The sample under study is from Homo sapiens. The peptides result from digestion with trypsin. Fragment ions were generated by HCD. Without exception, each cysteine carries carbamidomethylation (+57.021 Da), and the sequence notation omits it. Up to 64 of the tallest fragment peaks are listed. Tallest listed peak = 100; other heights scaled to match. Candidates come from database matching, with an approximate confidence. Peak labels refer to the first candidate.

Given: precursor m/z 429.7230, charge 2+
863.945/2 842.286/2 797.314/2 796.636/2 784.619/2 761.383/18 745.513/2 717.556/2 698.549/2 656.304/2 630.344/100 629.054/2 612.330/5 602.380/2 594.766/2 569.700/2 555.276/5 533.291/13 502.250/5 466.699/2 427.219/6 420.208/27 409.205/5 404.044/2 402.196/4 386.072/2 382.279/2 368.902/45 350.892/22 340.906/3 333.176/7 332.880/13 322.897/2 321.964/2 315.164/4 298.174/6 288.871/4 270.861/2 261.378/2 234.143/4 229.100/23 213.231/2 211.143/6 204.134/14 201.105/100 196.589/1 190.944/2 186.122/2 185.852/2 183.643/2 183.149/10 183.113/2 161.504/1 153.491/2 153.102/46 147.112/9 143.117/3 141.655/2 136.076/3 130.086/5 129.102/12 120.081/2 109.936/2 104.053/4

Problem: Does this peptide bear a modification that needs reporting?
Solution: Modifications to report: none.

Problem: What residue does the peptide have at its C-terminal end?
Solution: Lysine [K].

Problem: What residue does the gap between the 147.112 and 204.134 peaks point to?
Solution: Difference 57.022, in line with glycine (G) (residue mass 57.021).

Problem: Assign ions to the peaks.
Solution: 104.053 immonium M; 129.102 y1-H2O; 130.086 y1-NH3; 147.112 y1; 183.149 PL-CO internal; 186.122 y2-H2O; 201.105 a2; 204.134 y2; 211.143 PL internal; 229.100 b2; 298.174 PLS internal; 315.164 y3-H2O; 333.176 y3; 402.196 y4-H2O; 420.208 y4; 427.219 PLSE internal; 533.291 y5; 612.330 y6-H2O; 630.344 y6; 761.383 y7

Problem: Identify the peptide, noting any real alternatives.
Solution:
#1 PMPLSEGK	very strong, 99%

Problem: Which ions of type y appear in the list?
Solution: y1, y2, y3, y4, y5, y6 and y7.

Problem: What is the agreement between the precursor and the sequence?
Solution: The m/z calculates to 429.7231, so the error is -0.3 ppm.